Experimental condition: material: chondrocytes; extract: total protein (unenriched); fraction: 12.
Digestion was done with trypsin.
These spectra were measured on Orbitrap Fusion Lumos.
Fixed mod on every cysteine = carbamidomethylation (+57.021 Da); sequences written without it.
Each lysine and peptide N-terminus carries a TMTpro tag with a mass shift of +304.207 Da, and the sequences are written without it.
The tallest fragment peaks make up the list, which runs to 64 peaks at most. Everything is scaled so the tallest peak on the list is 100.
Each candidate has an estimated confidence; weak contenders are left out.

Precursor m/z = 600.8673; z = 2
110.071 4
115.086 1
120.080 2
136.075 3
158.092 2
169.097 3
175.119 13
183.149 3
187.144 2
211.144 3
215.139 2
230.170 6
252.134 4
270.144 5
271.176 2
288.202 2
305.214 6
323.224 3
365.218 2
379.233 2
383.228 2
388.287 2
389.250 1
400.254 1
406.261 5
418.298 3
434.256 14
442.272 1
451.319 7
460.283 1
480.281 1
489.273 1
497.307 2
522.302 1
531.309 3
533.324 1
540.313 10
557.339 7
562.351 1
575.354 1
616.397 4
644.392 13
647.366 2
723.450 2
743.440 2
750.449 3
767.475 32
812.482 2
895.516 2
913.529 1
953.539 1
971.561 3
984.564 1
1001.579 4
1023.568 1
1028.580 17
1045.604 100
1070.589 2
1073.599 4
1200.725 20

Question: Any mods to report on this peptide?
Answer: No, none to report.

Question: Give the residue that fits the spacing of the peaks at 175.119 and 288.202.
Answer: With a residue mass of 113.084, leucine or isoleucine (L/I) matches the gap of 113.083.

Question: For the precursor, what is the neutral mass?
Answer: 1199.720 Da, i.e. (m/z − 1.00728) × 2.

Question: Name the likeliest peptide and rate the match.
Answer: EPLPATLR
Certainty: firm
Runners-up: none

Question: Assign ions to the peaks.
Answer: {"175.119": "y1", "288.202": "y2", "389.250": "y3", "460.283": "y4", "557.339": "y5", "767.475": "y7", "434.256": "b1", "531.309": "b2", "644.392": "b3", "812.482": "b5", "913.529": "b6", "158.092": "y1-NH3", "271.176": "y2-NH3", "442.272": "y4-H2O", "540.313": "y5-NH3", "750.449": "y7-NH3", "895.516": "b6-H2O", "406.261": "a1", "616.397": "a3", "1200.725": "p", "252.134": "internal-PAT-H2O", "270.144": "internal-PAT", "379.233": "internal-PLPA", "383.228": "internal-LPAT", "480.281": "internal-PLPAT", "305.214": "intact tag"}